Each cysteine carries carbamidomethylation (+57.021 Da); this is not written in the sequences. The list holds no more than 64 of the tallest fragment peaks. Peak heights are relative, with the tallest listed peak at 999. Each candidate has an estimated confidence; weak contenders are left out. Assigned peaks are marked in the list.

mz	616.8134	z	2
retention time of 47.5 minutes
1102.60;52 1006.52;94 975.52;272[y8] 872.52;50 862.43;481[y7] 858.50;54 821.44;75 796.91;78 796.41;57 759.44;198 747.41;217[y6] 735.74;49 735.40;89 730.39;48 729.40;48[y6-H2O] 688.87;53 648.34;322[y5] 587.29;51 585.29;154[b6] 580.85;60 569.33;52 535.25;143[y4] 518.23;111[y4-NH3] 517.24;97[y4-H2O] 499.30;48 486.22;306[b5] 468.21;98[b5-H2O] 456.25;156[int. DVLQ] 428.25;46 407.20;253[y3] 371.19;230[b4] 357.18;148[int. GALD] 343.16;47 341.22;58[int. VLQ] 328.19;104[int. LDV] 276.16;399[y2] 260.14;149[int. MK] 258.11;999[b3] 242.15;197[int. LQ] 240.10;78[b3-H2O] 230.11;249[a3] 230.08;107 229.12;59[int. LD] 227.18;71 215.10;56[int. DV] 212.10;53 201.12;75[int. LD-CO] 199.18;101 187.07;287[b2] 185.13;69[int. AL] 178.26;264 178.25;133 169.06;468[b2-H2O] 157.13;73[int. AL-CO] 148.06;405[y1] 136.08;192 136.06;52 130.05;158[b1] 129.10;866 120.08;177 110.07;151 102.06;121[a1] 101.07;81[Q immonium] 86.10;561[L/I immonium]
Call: (ac)-SGALDVLQMKE 0.99
Modifications: acetylation on the N-terminus
Molecular formula: C52H89N13O19S
Precursor mass error: +0.3 ppm
Share of listed intensity explained: 70%
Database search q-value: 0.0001
Neutral mass: 1231.612 Da

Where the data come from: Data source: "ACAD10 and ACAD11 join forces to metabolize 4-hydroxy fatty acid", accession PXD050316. The sample comes from Homo sapiens. Conditions of this sample: material: cell lysate affinity pull-down; extract: anti-HA pull-down. Digestion: Glu-C. Mass spectrometer: Orbitrap Fusion Lumos. Fragmentation method: HCD.